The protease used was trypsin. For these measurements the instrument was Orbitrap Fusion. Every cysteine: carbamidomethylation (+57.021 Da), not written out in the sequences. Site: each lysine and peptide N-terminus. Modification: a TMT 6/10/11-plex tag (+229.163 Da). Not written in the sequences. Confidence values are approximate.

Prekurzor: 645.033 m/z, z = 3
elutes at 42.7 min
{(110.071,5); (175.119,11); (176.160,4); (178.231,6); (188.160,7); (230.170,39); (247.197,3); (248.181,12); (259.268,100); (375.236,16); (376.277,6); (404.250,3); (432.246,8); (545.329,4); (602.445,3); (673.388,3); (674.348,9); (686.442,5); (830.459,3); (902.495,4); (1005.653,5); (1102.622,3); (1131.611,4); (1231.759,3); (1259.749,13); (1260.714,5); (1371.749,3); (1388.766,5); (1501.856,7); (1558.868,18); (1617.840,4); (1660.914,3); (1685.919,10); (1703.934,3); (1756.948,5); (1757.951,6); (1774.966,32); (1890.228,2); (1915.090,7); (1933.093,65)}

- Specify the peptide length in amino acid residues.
  Its length is 13 residues.

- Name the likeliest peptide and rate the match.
  - W[+15.9949]LQTGAKPSDTVR (0.90)

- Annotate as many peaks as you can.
  y(1) at 175.119 | cleaved tag at 230.170 | y(3) at 375.236 | a(1) at 404.250 | b(1) at 432.246 | b(2) at 545.329 | b(3) at 673.388 | y(6) at 674.348 | b(11)(2+) at 830.459 | b(6) at 902.495 | a(7) at 1231.759 | b(7) at 1259.749 | y(10) at 1260.714 | y(11)-NH3 at 1371.749 | y(11) at 1388.766 | y(12) at 1501.856 | b(10) at 1558.868 | parent at 1933.093

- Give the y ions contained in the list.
  y1, y3, y6, y10, y11 and y12.